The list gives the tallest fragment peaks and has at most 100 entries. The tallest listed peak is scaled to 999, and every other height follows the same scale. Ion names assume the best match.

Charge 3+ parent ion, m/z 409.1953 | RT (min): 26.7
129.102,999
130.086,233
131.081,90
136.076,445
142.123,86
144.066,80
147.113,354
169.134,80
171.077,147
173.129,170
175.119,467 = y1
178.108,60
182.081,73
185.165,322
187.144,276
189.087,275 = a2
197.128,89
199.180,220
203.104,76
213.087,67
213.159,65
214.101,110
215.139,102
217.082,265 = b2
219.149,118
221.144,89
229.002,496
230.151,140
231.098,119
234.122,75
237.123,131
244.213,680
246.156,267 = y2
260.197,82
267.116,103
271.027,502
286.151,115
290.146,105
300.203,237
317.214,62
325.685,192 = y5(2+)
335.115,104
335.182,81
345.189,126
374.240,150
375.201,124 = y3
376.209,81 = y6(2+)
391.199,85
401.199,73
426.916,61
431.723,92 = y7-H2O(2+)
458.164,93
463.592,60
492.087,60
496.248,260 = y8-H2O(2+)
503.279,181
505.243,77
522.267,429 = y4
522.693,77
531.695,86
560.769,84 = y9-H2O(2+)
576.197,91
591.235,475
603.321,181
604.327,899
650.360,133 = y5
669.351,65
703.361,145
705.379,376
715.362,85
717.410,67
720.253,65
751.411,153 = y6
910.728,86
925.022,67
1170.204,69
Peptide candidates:
#1 SEEETKFEAR: high, 99%
Molecular formula: C51H80N14O21; Calculated monoisotopic mass: 1224.5622 Da; Share of listed intensity explained: 20%; Backbone bonds with an ion: 7 of 9; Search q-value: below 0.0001; Source protein: Ran GTPase-activating protein, putative (EHI_185290, C4M3Z7)
Probably mixed in: LTTEGGIK (2+), giving y1 at 147.113, b2 at 215.139, y2 at 260.197, y4 at 374.240, y5 at 503.279, y6 at 604.327, y7 at 705.379

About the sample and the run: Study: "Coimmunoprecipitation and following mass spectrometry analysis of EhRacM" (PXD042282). Sample source (organism): Entamoeba histolytica HM-1:IMSS. DSP crosslinking, anti-HA agarose immunoprecipitation, HA-peptide elution; SP3 cleanup, reduction/alkylation, on-bead trypsin digestion; nanoLC C18 reverse-phase, Orbitrap Fusion Lumos DDA with HCD; Mascot/Scaffold search. Experimental condition: strain: HM-1:IMSS; material: trophozoites; genotype: HA-EhRacM overexpression; treatment: DSP crosslinking; medium: BIS medium; extract: anti-HA co-immunoprecipitation eluate. enzyme=trypsin. Recorded on Orbitrap Fusion Lumos.